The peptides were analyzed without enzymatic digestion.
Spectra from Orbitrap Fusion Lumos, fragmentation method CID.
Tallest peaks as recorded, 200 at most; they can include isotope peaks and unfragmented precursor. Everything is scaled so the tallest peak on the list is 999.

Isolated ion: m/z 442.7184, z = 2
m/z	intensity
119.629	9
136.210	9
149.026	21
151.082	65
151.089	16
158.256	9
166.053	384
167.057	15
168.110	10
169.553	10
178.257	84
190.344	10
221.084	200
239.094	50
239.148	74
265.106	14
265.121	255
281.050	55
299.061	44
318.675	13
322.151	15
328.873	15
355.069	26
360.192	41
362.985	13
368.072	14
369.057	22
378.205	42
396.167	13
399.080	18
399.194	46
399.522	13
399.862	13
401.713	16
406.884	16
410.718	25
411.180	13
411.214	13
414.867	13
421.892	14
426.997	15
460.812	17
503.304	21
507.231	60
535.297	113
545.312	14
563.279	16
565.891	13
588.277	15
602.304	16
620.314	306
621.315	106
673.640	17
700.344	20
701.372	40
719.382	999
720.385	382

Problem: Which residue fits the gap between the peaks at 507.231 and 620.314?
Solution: Difference 113.083, in line with leucine or isoleucine (L/I) (residue mass 113.084).

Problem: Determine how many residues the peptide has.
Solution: The peptide is 9 residues long.

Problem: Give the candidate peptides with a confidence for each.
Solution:
1. SPHGGALVM[+15.9949]	firm

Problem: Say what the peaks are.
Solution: b(8) at 719.382; y(1) at 166.053; b(8) 13C at 720.385; b(7) at 620.314; y(2) at 265.121; b(7) 13C at 621.315; b(6) at 507.231; y(3) at 378.205; b(8)(2+) at 360.192; b(8)-H2O at 701.372; p-CH4SO(2+) at 410.718; y(7) at 700.344; y(6) at 563.279; b(7)-H2O at 602.304; b(3) at 322.151; y(1) 13C at 167.057

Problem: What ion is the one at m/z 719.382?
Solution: The peak at m/z 719.382 belongs to b(8), i.e. the first 8 residues (SPHGGALV), charge 1+.

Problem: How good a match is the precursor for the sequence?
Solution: The calculated m/z is 442.7184, so the error is +0.1 ppm.

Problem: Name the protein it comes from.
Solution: Integrator complex subunit 1 (INTS1, Q8N201), residues 1415 to 1423.